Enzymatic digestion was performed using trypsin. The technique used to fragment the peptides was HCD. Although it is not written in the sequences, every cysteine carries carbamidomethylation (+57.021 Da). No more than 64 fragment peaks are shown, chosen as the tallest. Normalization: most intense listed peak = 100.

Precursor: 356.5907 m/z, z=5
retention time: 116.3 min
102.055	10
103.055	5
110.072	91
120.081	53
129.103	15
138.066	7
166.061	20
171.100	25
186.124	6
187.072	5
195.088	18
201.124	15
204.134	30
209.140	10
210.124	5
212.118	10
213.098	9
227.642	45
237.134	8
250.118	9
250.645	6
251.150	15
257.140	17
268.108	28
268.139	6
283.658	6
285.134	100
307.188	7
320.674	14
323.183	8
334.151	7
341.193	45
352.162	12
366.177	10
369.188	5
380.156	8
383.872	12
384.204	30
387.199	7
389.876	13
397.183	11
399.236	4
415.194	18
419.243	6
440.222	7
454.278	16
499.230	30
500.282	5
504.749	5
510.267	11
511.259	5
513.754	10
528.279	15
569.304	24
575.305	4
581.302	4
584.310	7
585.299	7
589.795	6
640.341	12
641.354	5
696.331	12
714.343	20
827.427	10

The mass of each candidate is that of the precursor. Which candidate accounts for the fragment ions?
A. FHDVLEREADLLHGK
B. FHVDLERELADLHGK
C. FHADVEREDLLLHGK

B
Match counts for b and y ions: 11 for A, 15 for B and 6 for C.

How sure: 0.99
Assignments: 102.055 -> immonium E | 110.072 -> immonium H | 120.081 -> immonium F | 129.103 -> y1-18 | 171.100 -> y3^2+ | 186.124 -> y2-18 | 187.072 -> internal-AD | 195.088 -> internal-HG | 204.134 -> y2 | 209.140 -> internal-HV-28 | 227.642 -> y4^2+ | 237.134 -> internal-HV | 250.118 -> b4^2+ | 251.150 -> internal-LH | 257.140 -> a2 | 285.134 -> b2 | 320.674 -> y6^2+ | 323.183 -> y3-18 | 341.193 -> y3 | 352.162 -> internal-HVD | 366.177 -> internal-DLH | 384.204 -> b3 | 389.876 -> y10^3+ | 397.183 -> internal-ERE-18 | 399.236 -> internal-LER | 415.194 -> internal-ERE | 454.278 -> y4 | 499.230 -> b4 | 504.749 -> b8-18^2+ | 513.754 -> b8^2+ | 528.279 -> internal-LERE | 569.304 -> y5 | 575.305 -> y10-18^2+ | 584.310 -> y10^2+ | 640.341 -> y6